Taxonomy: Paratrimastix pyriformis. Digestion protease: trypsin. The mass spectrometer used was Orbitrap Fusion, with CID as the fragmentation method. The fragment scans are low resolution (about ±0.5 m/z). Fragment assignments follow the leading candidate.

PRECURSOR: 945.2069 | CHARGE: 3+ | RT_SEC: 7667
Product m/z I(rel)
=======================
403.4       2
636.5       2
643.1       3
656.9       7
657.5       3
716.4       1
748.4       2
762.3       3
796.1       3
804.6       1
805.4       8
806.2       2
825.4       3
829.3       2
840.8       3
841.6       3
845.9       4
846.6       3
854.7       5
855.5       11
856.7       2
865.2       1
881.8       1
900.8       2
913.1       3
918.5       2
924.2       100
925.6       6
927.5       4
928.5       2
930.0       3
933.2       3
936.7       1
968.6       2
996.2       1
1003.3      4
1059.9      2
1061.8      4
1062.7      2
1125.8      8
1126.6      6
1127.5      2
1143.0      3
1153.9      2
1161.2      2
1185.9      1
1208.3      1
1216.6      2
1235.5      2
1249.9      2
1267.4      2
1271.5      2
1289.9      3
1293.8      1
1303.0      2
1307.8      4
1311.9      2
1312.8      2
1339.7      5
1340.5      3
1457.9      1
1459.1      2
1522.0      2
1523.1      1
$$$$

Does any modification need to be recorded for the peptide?
Yes (a TMT 6/10/11-plex tag on the N-terminus, a TMT 6/10/11-plex tag on K8 and oxidation on M20).

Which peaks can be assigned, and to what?
1125.8  y10
1522.0  y14
1312.8  b8
805.4  b11++
855.5  b12++
1003.3  b15++
1126.6  y10 isotope
1523.1  y14 isotope

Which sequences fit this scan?
[+229.1629]-AYSPSYGK[+229.1629]PLSVPQAIIALM[+15.9949]PR (0.99)

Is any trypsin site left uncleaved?
No missed sites.